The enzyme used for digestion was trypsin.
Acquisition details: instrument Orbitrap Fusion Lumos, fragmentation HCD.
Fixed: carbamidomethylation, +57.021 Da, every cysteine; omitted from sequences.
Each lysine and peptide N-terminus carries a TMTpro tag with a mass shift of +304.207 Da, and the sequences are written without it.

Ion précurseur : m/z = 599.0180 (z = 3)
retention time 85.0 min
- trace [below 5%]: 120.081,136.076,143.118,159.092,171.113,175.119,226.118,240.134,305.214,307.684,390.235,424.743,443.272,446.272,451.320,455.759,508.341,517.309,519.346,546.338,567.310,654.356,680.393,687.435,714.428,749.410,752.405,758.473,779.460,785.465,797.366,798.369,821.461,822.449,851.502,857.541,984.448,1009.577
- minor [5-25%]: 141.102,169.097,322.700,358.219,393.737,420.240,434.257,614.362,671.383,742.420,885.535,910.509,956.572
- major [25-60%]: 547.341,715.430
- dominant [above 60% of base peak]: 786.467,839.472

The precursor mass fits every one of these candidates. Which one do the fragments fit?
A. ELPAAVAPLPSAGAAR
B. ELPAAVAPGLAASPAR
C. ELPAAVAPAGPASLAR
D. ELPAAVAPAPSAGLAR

Final answer: C, ELPAAVAPAGPASLAR. b and y ions matched to peaks: 13 for A, 13 for B, 18 for C and 14 for D.

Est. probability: 0.99
Matched peaks:
* 175.119 = y1 +R
* 446.272 = y4 +SLA
* 517.309 = y5 +A
* 614.362 = y6 +P
* 307.684 = y6 2+
* 671.383 = y7 +G
* 742.420 = y8 +A
* 839.472 = y9 +P
* 420.240 = y9 2+
* 910.509 = y10 +A
* 455.759 = y10 2+
* 1009.577 = y11 +V
* 434.257 = b1 +E
* 547.341 = b2 +L
* 715.430 = b4 +PA
* 786.467 = b5 +A
* 885.535 = b6 +V
* 956.572 = b7 +A
* 654.356 = y7-NH3
* 821.461 = y9-H2O
* 822.449 = y9-NH3
* 519.346 = a2
* 687.435 = a4
* 758.473 = a5
* 857.541 = a6
* 141.102 = internal-PA-CO
* 143.118 = internal-AV-CO
* 169.097 = internal-PA
* 171.113 = internal-AV
* 226.118 = internal-PAG
* 240.134 = internal-PAA
* 305.214 = whole tag